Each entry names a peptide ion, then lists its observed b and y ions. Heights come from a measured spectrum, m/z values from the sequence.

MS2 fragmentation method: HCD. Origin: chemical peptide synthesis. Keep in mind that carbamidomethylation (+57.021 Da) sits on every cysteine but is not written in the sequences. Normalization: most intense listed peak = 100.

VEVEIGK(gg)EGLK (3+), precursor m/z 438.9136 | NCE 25
BEGIN PEAKS
147.113 [11] <y_1>
229.118 [100] <b_2>
260.197 [2] <y_2>
317.218 [12] <y_3>
328.187 [8] <b_3>
344.703 [8] <y_5++>
373.214 [9] <y_6++>
429.756 [22] <y_7++>
446.261 [17] <y_4>
457.229 [12] <b_4>
494.277 [10] <y_8++>
528.272 [1] <b_9++>
543.811 [47] <y_9++>
570.313 [3] <b_5>
608.333 [16] <y_10++>
627.335 [1] <b_6>
688.399 [15] <y_5>
745.420 [58] <y_6>
858.504 [41] <y_7>
987.547 [18] <y_8>
END PEAKS

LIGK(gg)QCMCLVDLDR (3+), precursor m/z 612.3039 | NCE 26
BEGIN PEAKS
175.119 [7] <y_1>
227.175 [23] <b_2>
284.197 [2] <b_3>
290.146 [5] <y_2>
309.166 [1] <y_5++>
365.708 [1] <y_6++>
403.230 [12] <y_3>
407.716 [2] <b_6++>
445.724 [4] <y_7++>
473.236 [3] <b_7++>
511.244 [1] <y_8++>
518.257 [49] <y_4>
526.335 [3] <b_4>
553.251 [8] <b_8++>
591.259 [2] <y_9++>
609.793 [6] <b_9++>
617.325 [56] <y_5>
654.393 [3] <b_5>
655.289 [5] <y_10++>
659.327 [2] <b_10++>
730.409 [32] <y_6>
776.357 [10] <y_11++>
804.868 [100] <y_12++>
814.424 [5] <b_6>
861.410 [16] <y_13++>
890.440 [28] <y_7>
945.464 [5] <b_7>
1021.481 [6] <y_8>
1105.495 [5] <b_8>
1181.511 [8] <y_9>
1218.579 [2] <b_9>
1309.570 [9] <y_10>
END PEAKS

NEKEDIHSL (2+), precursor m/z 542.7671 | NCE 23
BEGIN PEAKS
110.071 [10] <immonium H>
219.134 [24] <y_2>
244.093 [24] <b_2>
356.193 [22] <y_3>
372.188 [4] <b_3>
421.224 [29] <y_7++>
433.704 [100] <b_7++>
469.277 [45] <y_4>
477.220 [84] <b_8++>
485.746 [20] <y_8++>
501.230 [6] <b_4>
584.304 [10] <y_5>
616.257 [51] <b_5>
713.346 [24] <y_6>
729.341 [18] <b_6>
841.441 [27] <y_7>
866.400 [16] <b_7>
END PEAKS

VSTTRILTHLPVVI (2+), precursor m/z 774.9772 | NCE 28
BEGIN PEAKS
231.170 [13] <y_2>
427.292 [70] <y_4>
505.293 [33] <b_9++>
540.376 [10] <y_5>
545.304 [2] <b_5>
561.835 [69] <b_10++>
610.362 [23] <b_11++>
659.896 [98] <b_12++>
677.434 [3] <y_6>
709.430 [86] <b_13++>
725.443 [2] <y_13++>
771.472 [8] <b_7>
778.482 [3] <y_7>
872.520 [8] <b_8>
1009.579 [19] <b_9>
1122.663 [100] <b_10>
END PEAKS

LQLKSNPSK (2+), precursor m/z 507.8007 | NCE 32
BEGIN PEAKS
147.113 [15] <y_1>
234.145 [7] <y_2>
242.150 [74] <b_2>
330.687 [1] <y_6++>
331.198 [22] <y_3>
355.234 [7] <b_3>
387.229 [7] <y_7++>
391.232 [2] <b_7++>
434.748 [2] <b_8++>
445.241 [6] <y_4>
451.259 [16] <y_8++>
532.273 [29] <y_5>
570.361 [2] <b_5>
660.367 [40] <y_6>
684.404 [13] <b_6>
773.452 [100] <y_7>
868.489 [4] <b_8>
901.510 [7] <y_8>
END PEAKS

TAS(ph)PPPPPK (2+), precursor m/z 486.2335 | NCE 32
BEGIN PEAKS
147.113 [9] <y_1>
173.092 [27] <b_2>
244.166 [23] <y_2>
268.166 [6] <y_5++>
316.692 [17] <y_6++>
340.090 [10] <b_3>
341.218 [39] <y_3>
438.271 [100] <y_4>
534.196 [1] <b_5>
535.324 [66] <y_5>
632.377 [42] <y_6>
799.375 [8] <y_7>
END PEAKS

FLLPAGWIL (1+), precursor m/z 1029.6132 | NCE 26
BEGIN PEAKS
245.186 [2] <y_2>
261.160 [8] <b_2>
374.244 [5] <b_3>
431.265 [2] <y_3>
471.297 [2] <b_4>
488.287 [1] <y_4>
542.334 [5] <b_5>
599.355 [9] <b_6>
656.377 [100] <y_6>
769.461 [23] <y_7>
785.434 [46] <b_7>
898.519 [25] <b_8>
END PEAKS

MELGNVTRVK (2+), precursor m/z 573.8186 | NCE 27
BEGIN PEAKS
147.113 [8] <y_1>
246.181 [8] <y_2>
261.090 [100] <b_2>
374.174 [17] <b_3>
387.235 [8] <y_7++>
402.282 [4] <y_3>
443.777 [92] <y_8++>
451.232 [4] <b_8++>
503.330 [29] <y_4>
508.298 [25] <y_9++>
602.398 [17] <y_5>
716.441 [21] <y_6>
773.463 [75] <y_7>
886.547 [71] <y_8>
901.456 [8] <b_8>
1000.524 [8] <b_9>
1015.589 [12] <y_9>
END PEAKS